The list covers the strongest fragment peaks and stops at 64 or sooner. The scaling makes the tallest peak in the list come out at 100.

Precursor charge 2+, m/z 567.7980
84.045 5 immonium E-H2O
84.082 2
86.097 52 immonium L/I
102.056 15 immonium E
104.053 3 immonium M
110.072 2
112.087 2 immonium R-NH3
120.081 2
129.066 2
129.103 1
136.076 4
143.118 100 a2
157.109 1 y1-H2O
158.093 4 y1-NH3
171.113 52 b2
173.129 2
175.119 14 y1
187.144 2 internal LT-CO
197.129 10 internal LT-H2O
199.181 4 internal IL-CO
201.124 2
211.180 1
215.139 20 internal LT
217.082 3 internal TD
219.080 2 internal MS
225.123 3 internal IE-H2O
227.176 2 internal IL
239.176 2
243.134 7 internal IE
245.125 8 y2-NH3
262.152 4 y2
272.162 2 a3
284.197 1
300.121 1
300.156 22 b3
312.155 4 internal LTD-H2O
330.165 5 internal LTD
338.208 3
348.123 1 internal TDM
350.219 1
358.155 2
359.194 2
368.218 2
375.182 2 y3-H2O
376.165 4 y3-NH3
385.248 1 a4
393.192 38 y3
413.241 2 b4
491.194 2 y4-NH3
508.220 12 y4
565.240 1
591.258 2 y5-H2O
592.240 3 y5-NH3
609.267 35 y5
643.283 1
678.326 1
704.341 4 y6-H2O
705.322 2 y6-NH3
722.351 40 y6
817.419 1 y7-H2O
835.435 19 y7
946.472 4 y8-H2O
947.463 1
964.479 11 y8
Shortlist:
- GIEILTDMSR: almost certain
Modified residues: none | Calculated monoisotopic mass: 1133.5751 Da | Bonds covered: 8 of 9 | Source protein: T-complex protein 1 subunit delta (CCT4, P50991) | Protein's organism: Homo sapiens | Measured neutral mass: 1133.581 Da | Order not shown by the fragments: G1-I2

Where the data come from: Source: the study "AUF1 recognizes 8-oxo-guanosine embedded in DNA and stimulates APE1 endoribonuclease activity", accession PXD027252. Origin (species): Homo sapiens. Proteins were proteolysed with trypsin. The fragmentation method was HCD, and the measurements were made on Q Exactive.